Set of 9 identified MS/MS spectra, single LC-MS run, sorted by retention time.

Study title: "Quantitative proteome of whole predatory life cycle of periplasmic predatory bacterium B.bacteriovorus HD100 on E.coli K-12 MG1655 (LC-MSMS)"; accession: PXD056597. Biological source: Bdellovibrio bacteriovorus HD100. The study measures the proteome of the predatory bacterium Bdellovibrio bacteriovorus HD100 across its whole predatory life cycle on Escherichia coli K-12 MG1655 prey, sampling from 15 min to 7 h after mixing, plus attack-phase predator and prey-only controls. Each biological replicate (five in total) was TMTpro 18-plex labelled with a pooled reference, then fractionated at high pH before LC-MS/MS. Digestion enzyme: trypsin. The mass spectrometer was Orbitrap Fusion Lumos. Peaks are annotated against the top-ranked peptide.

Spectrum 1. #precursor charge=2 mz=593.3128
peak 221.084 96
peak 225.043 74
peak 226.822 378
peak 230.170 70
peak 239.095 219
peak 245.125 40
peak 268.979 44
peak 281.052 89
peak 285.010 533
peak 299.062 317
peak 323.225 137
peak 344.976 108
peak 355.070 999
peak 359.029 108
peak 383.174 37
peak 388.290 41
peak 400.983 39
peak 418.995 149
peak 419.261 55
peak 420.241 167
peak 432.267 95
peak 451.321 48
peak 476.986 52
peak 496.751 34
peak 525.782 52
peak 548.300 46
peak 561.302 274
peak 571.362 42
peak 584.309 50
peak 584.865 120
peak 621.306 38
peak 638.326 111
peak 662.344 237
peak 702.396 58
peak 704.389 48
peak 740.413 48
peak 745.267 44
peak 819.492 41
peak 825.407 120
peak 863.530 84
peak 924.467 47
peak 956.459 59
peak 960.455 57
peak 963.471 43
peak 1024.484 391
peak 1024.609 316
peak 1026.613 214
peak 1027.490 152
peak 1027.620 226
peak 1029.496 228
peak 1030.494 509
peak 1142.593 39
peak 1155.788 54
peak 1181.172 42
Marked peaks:
245.125  y2-NH3
419.261  b1
548.300  b2
584.309  precursor-H2O++
621.306  y5-NH3
638.326  y5
662.344  b3
825.407  b4
924.467  b5
Hits:
- (tmtpro)-NENYVSR | good, 90%
Modified residues: a TMTpro tag on the N-terminus | Formula: C44[13C]7H81N13[15N]2O17 | Mass error: +0.0 ppm | Bond coverage: 5 of 6 | Precursor neutral mass: 1184.611 Da

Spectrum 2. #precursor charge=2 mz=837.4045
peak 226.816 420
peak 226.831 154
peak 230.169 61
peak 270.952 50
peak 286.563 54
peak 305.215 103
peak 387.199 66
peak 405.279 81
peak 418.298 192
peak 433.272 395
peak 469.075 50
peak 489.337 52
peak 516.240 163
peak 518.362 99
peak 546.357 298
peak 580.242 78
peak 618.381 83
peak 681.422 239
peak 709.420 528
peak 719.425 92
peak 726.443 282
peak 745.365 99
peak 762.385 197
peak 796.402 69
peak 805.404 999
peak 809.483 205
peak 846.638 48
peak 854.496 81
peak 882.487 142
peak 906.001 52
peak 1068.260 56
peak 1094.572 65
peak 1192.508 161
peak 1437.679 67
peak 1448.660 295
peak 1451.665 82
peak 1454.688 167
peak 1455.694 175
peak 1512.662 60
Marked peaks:
305.215  cleaved tag
387.199  y3-CH4SO
418.298  b1
489.337  b2
516.240  y4-CH4SO
580.242  y4
618.381  b3
719.425  b4
805.404  precursor-CH4SO++
854.496  a5
882.487  b5
1094.572  b7
1192.508  y10-CH4SO
Hits:
- (tmtpro)-LAETYPDEM(ox)ER | good, 90%
Modified residues: a TMTpro tag on the N-terminus and oxidation on M9 | Formula: C65[13C]7H113N15[15N]2O26S | Mass error: +0.3 ppm | Bond coverage: 6 of 10 | Precursor neutral mass: 1672.794 Da

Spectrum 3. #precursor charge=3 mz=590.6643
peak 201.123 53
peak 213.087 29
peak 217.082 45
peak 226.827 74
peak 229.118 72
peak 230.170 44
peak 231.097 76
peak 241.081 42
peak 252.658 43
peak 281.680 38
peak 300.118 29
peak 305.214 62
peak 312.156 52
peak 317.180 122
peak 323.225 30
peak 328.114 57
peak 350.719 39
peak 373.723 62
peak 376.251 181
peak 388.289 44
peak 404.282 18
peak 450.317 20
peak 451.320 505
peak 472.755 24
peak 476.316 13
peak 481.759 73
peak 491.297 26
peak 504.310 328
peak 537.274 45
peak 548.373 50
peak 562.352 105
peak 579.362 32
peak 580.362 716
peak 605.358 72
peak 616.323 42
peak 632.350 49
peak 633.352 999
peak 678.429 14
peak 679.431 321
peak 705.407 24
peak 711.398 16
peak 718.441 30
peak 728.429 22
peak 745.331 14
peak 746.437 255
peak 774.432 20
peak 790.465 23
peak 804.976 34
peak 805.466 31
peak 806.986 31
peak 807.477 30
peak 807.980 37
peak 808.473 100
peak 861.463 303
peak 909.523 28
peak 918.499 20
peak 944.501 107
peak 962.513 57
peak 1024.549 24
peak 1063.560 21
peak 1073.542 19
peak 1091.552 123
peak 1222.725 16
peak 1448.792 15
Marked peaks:
201.123  ID-CO internal
213.087  TE-H2O internal
217.082  DT internal
229.118  ID internal
231.097  TE internal
281.680  y2-H2O++
305.214  cleaved tag
376.251  b1
451.320  y1
476.316  a2
504.310  b2
562.352  y2-H2O
580.362  y2
605.358  a3
616.323  b3-NH3
633.352  b3
679.431  y3
718.441  a4
728.429  b4-H2O
746.437  b4
790.465  y4-H2O
808.473  y4
861.463  b5
909.523  y5
944.501  b6-H2O
962.513  b6
1024.549  y6
1063.560  a7
1073.542  b7-H2O
1091.552  b7
Hits:
- (tmtpro)-AQEIDTEVEK(tmtpro) | firm, 99%
Modified residues: a TMTpro tag on the N-terminus and a TMTpro tag on K10 | Formula: C64[13C]14H130N14[15N]4O27 | Mass error: +0.4 ppm | Bond coverage: 9 of 9 | Precursor neutral mass: 1768.971 Da

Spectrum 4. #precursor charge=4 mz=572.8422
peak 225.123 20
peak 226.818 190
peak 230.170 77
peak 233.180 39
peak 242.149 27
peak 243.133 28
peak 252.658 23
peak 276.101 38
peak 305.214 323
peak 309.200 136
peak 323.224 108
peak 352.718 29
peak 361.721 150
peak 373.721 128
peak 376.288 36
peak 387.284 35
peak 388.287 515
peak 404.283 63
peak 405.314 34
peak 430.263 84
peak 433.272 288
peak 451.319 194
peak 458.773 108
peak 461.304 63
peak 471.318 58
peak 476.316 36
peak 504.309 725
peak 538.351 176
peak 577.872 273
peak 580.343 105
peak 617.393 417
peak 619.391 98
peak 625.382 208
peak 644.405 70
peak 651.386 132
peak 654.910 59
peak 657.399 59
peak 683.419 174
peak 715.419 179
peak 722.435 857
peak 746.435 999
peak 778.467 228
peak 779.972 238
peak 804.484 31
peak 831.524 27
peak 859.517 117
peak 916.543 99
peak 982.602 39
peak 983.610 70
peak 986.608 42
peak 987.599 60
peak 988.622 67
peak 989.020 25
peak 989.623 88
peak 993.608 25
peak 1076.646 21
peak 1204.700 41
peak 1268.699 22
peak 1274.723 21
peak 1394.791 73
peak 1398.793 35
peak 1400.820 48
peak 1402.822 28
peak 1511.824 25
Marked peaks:
225.123  LE-H2O internal
242.149  LGA internal
243.133  LE internal
276.101  GAM(ox) internal
305.214  cleaved tag
352.718  y4-H2O++
361.721  y4++
433.272  b1
451.319  y1
476.316  a2
504.309  b2
538.351  y2
577.872  y5++
580.343  M(ox)K(tmtpro) internal
617.393  b3
619.391  y6-CH4SO++
625.382  y3
651.386  y6++
683.419  y8-CH4SO++
715.419  y8++
722.435  y4
746.435  b4
831.524  a5
859.517  b5
916.543  b6
Hits:
- (tmtpro)-QALELGAM(ox)K(tmtpro)PSSK(tmtpro) | firm, 99%
Modified residues: a TMTpro tag on the N-terminus, oxidation on M8, a TMTpro tag on K9 and a TMTpro tag on K13 | Formula: C82[13C]21H177N19[15N]6O29S | Mass error: +0.2 ppm | Bond coverage: 12 of 12 | Precursor neutral mass: 2287.340 Da

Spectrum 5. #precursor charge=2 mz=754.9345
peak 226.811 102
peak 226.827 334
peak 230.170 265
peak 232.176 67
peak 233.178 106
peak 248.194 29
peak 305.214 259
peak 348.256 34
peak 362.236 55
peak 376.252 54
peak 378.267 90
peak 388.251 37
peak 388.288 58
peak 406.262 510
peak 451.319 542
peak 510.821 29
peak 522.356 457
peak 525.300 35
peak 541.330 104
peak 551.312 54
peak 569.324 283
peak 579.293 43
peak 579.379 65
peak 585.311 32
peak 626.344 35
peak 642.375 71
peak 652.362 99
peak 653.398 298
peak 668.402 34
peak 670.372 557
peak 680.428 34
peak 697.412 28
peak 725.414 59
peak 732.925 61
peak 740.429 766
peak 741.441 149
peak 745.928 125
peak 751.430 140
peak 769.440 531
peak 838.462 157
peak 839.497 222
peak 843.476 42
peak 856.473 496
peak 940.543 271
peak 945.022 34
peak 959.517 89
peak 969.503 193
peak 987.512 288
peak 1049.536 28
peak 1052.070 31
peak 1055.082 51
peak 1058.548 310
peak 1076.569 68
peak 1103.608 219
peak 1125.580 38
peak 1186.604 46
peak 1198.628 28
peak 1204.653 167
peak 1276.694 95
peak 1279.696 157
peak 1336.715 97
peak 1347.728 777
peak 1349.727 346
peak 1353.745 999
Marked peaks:
305.214  cleaved tag
378.267  a1
406.262  b1
451.319  y1
522.356  y2
541.330  a2
551.312  b2-H2O
569.324  b2
642.375  a3
652.362  b3-H2O
653.398  y3
670.372  b3
740.429  y4
741.441  a4
745.928  precursor-H2O++
751.430  b4-H2O
769.440  b4
838.462  b5-H2O
839.497  y5
856.473  b5
940.543  y6
959.517  a6
969.503  b6-H2O
987.512  b6
1058.548  b7
1103.608  y7
Hits:
- (tmtpro)-TYTVSMAK(tmtpro) | firm, 99%
Modified residues: a TMTpro tag on the N-terminus and a TMTpro tag on K8 | Formula: C55[13C]14H115N11[15N]4O19S | Mass error: -1.4 ppm | Bond coverage: 7 of 7 | Precursor neutral mass: 1507.854 Da

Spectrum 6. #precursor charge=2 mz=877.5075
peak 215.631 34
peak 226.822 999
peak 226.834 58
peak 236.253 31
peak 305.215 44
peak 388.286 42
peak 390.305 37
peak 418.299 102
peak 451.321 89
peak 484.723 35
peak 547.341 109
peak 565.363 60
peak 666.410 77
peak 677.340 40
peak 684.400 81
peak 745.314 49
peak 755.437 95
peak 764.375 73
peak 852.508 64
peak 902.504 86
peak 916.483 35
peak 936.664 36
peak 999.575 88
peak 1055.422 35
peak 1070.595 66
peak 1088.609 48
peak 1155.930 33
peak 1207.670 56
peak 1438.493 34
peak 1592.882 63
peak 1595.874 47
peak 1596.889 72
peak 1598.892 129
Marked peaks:
305.215  cleaved tag
390.305  a1
418.299  b1
451.321  y1
547.341  b2
565.363  y2
666.410  y3
684.400  b3
755.437  b4
852.508  y5
902.504  b5
999.575  y6
1070.595  b7-H2O
1088.609  b7
1207.670  y8
Hits:
- (tmtpro)-LEHAFSVTNK(tmtpro) | firm, 99%
Modified residues: a TMTpro tag on the N-terminus and a TMTpro tag on K10 | Formula: C67[13C]14H130N16[15N]4O22 | Mass error: -0.9 ppm | Bond coverage: 8 of 9 | Precursor neutral mass: 1753.000 Da

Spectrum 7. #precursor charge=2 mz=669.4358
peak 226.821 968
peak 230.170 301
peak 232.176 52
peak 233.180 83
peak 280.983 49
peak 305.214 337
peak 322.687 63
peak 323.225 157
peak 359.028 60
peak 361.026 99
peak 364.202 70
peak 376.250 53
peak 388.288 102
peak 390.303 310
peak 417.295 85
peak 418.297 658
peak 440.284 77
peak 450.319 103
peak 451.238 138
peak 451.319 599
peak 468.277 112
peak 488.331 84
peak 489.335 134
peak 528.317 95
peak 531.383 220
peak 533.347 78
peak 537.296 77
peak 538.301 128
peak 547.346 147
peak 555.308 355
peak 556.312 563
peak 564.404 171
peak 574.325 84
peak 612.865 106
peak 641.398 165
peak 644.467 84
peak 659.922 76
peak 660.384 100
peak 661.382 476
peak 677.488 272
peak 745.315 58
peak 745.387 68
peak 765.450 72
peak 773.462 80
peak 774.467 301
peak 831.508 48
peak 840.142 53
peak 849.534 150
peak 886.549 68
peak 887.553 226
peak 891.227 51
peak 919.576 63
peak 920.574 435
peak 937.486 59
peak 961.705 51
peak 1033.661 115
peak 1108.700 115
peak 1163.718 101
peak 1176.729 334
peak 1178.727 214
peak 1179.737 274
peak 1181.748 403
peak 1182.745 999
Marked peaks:
305.214  cleaved tag
390.303  a1
418.297  b1
451.319  y1
489.335  b2
564.404  y2
661.382  b4
677.488  y3
774.467  b5
849.534  y5
887.553  b6
920.574  y6
Hits:
- (tmtpro)-IAGDLLK(tmtpro) | good, 90%
Modified residues: a TMTpro tag on the N-terminus and a TMTpro tag on K7 | Formula: C49[13C]14H110N10[15N]4O16 | Mass error: -0.4 ppm | Bond coverage: 5 of 6 | Precursor neutral mass: 1336.857 Da

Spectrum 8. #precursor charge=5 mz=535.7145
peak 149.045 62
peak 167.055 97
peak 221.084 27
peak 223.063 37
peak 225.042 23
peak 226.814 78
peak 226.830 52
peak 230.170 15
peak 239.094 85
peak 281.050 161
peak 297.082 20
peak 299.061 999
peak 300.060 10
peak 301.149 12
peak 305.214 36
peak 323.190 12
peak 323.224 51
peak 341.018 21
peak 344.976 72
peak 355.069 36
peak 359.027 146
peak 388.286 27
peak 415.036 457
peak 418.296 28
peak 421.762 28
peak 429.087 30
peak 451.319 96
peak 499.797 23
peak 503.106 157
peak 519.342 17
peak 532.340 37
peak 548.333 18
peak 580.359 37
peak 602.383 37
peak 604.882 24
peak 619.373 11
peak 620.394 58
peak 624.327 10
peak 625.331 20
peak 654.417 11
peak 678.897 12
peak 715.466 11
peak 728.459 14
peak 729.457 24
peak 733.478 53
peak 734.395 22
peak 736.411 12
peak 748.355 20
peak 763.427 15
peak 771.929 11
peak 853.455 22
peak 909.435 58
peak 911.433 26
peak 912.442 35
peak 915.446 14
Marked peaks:
305.214  cleaved tag
418.296  b1
451.319  y1
519.342  b2
580.359  y2
602.383  b3-H2O
620.394  b3
678.897  y6++
715.466  b4-H2O
733.478  b4
736.411  y7++
771.929  y8++
Hits:
- (tmtpro)-LTTLVSNVADK(tmtpro)DTQEK(tmtpro) | good, 90%
Modified residues: a TMTpro tag on the N-terminus, a TMTpro tag on K11 and a TMTpro tag on K16 | Formula: C98[13C]21H203N23[15N]6O38 | Mass error: -0.3 ppm | Bond coverage: 9 of 15 | Precursor neutral mass: 2673.536 Da

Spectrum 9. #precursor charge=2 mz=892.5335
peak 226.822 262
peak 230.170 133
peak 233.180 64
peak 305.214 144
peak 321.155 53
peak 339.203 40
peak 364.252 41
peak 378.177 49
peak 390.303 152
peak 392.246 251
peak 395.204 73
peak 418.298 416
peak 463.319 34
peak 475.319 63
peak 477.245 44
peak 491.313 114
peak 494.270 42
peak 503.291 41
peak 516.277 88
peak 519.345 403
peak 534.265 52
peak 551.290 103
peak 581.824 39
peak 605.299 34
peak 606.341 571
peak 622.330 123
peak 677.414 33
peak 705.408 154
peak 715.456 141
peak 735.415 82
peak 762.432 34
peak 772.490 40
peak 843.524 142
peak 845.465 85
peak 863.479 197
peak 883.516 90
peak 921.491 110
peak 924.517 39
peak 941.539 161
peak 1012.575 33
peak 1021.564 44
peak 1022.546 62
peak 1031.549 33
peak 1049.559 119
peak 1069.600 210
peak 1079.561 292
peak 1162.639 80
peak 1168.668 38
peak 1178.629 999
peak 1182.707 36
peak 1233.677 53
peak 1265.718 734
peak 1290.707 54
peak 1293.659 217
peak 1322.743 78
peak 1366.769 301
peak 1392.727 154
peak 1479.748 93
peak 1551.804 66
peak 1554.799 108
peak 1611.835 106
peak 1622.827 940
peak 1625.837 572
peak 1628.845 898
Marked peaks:
305.214  cleaved tag
390.303  a1
418.298  b1
503.291  y5
519.345  b2
772.490  b5
843.524  b6
924.517  y9-NH3
941.539  y9
1012.575  y10
1069.600  y11
1168.668  y12
1182.707  b9
1265.718  y13
1366.769  y14
Hits:
- (tmtpro)-LTPVGAPELVGSALR | firm, 99%
Modified residues: a TMTpro tag on the N-terminus | Formula: C74[13C]7H139N19[15N]2O23 | Mass error: -0.2 ppm | Bond coverage: 8 of 14 | Precursor neutral mass: 1783.052 Da
Probable second peptide in the scan: (tmtpro)-SVDVGTWIAGVGYR (2+, m/z 892.49): y3 395.204, b2 491.313, y4 494.270, y5 551.290, b3 606.341, y6 622.330, b4 705.408, y7 735.415, b5 762.432, b6 863.479, y8 921.491, y9 1022.546, b7 1049.559, y10 1079.561, b8 1162.639, y11 1178.629, b9 1233.677, b10 1290.707, y12 1293.659, y13 1392.727